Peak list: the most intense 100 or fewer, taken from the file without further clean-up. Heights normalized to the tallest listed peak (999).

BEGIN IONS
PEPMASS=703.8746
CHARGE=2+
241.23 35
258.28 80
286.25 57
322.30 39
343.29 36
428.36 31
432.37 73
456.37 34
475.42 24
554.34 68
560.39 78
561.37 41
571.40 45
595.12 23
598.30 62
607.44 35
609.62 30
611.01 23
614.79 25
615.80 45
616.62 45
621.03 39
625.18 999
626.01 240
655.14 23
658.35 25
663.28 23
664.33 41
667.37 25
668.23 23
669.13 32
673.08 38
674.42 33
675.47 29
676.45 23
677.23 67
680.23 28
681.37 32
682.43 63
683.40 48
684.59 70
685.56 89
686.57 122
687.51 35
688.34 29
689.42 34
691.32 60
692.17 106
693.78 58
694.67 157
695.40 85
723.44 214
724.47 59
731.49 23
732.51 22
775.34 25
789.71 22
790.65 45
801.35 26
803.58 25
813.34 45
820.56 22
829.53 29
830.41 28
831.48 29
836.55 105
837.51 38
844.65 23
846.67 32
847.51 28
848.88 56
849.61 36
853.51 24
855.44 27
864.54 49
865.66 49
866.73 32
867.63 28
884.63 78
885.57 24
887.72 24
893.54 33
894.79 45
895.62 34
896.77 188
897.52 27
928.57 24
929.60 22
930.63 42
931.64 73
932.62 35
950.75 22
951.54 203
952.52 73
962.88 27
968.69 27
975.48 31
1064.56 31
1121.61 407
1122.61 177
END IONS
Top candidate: WVGLDLYQGTVR (near certain)
Modifications: none | Formula: C65H99N17O18 | Theoretical neutral mass: 1405.7354 Da | Matched intensity: 31% | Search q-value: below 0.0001 | Observed mass: 1405.735 Da
Ion assignments:
258.28: a2
286.25: b2
343.29: b3
428.36: a4
432.37: y4
456.37: b4
560.39: y5
571.40: b5
694.67: precursor-H2O^2
723.44: y6
724.47: y6 M+1
829.53: b7-H2O
836.55: y7
837.51: y7 M+1
951.54: y8
952.52: y8 M+1
975.48: b8
1064.56: y9
1121.61: y10
1122.61: y10 M+1

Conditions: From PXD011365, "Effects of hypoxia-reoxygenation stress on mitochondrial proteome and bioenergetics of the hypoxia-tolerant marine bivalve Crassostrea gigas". The sample comes from Magallana gigas. The sample: material: gill mitochondria; extract: phosphoprotein-enriched mitochondrial proteins. Proteins were digested with trypsin. Fragment m/z values are accurate only to about 0.5.